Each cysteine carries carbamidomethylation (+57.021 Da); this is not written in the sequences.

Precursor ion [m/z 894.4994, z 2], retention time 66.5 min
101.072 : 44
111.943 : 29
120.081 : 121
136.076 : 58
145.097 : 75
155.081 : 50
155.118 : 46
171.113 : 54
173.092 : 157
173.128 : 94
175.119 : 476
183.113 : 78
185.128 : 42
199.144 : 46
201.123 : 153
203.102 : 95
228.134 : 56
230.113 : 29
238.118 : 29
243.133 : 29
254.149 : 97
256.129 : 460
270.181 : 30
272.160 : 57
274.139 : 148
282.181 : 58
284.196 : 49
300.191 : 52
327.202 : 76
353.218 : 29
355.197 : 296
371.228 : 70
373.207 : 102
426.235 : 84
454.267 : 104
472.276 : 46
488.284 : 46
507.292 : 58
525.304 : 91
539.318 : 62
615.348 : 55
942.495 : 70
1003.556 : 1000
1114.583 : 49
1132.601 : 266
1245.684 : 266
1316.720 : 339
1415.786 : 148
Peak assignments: 120.081 [imm(F)] | 145.097 [a2+] | 155.081 [b2-H2O+] | 171.113 [int(VA)] | 173.092 [b2+] | 173.128 [int(TV-CO)] | 175.119 [y1+] | 183.113 [int(TV-H2O)] | 185.128 [int(AL)] | 199.144 [int(VV)] | 201.123 [int(TV)] | 243.133 [int(LE)] | 254.149 [int(ATV-H2O)] | 256.129 [b3-H2O+] | 270.181 [int(VVA)] | 272.160 [int(ATV)] | 274.139 [b3+] | 282.181 [int(TVV-H2O)] | 284.196 [int(VAL)] | 300.191 [int(TVV)] | 355.197 [b4-H2O+] | 371.228 [int(ATVV)] | 373.207 [b4+] | 454.267 [b5-H2O+] | 472.276 [b5+] | 488.284 [y4+] | 525.304 [b6-H2O+] | 615.348 [int(PGTLFV)] | 1003.556 [y9+] | 1114.583 [y10-H2O+] | 1132.601 [y10+] | 1245.684 [y11+] | 1316.720 [y12+] | 1415.786 [y13+]
Putative peptide: TATVVALEPGTLFVVDR (prob. 99%)
PTMs: none | Formula: C81H134N20O25 | Calculated monoisotopic mass: 1786.9829 Da | Bond coverage: 9 of 16 | Measured neutral mass: 1786.984 Da | Residues whose order the peaks leave open: T1-A2, P9-F13, V14-D16

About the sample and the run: Derived from Synechococcus elongatus PCC 7942 = FACHB-805. Sample details: strain: PCC 7942; material: isolated thylakoid membranes; genotype: wild type; medium: BG11; treatment: growth light (40 µmol photons m-2 s-1); time: 14 days. enzyme=trypsin. Measured on Q Exactive.